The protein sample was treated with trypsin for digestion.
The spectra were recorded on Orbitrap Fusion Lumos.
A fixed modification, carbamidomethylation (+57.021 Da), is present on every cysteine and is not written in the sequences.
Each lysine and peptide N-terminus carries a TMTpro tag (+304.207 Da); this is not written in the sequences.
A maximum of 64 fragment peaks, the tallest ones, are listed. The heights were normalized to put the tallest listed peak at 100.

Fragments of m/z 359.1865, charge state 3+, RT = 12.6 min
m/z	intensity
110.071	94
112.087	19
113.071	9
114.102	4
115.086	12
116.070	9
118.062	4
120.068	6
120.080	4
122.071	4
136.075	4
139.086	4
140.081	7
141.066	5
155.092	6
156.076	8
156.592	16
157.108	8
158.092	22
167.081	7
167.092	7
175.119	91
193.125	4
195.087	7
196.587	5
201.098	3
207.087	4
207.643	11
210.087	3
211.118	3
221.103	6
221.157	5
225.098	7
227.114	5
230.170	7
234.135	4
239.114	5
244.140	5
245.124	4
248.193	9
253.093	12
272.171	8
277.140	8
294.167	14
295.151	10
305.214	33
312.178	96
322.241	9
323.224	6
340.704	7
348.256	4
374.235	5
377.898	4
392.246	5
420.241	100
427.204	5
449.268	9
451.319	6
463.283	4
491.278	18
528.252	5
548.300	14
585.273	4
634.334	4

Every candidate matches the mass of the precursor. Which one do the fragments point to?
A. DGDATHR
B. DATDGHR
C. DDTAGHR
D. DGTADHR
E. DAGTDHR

Answer: E, DAGTDHR.

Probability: 0.99
Identified fragments: 420.241 b1+, 312.178 y2+, 110.071 imm. H, 175.119 y1+, 305.214 intact tag, 158.092 y1-NH3+, 112.087 imm. R-NH3, 491.278 b2+, 156.592 y2++, 294.167 y2-H2O+, 548.300 b3+, 253.093 DH internal, 295.151 y2-NH3+, 157.108 y1-H2O+, 225.098 DH-CO internal, 392.246 a1+, 427.204 y3+, 528.252 y4+, 585.273 y5+, 463.283 a2+